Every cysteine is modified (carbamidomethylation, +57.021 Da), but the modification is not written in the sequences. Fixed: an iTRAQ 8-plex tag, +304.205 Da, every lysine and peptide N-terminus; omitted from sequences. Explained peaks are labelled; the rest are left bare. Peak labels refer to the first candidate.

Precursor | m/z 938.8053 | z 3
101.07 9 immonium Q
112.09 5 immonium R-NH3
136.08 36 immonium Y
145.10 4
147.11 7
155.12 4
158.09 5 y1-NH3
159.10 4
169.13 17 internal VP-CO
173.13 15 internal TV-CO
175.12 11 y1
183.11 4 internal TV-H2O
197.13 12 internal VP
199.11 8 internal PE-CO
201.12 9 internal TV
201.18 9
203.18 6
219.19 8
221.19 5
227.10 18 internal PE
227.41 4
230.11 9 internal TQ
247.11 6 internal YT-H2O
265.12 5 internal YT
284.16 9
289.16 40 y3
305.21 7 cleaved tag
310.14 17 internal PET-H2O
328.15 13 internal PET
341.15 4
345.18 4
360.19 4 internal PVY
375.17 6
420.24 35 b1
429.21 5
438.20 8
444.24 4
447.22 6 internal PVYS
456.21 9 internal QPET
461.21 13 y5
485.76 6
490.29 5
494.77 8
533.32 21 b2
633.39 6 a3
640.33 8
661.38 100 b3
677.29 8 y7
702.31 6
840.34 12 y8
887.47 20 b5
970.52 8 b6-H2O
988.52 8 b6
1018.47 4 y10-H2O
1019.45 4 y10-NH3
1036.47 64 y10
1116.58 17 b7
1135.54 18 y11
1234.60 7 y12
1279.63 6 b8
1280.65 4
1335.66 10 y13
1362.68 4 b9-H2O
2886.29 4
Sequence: N[Deamidated]LQPETQYTVTVVPVYSEGDGGR (0.99)
Modifications: deamidation on N1 | Elemental formula: C116[13C]7H192N31[15N]O43 | Intensity explained: 83% | Bonds covered: 16 of 22 | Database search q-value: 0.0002

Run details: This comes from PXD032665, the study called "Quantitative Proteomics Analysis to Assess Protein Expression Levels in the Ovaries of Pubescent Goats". organism=Capra hircus. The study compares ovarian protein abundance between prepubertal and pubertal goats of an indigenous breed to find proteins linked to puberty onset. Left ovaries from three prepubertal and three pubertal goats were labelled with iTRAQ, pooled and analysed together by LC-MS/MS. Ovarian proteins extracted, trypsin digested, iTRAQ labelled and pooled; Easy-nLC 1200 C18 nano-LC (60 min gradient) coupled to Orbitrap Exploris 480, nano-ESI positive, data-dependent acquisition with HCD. The sample: strain: Anhui white goat; material: ovary; itraq mix: prepubertal and pubertal ovaries. Digestion of the proteins employed trypsin.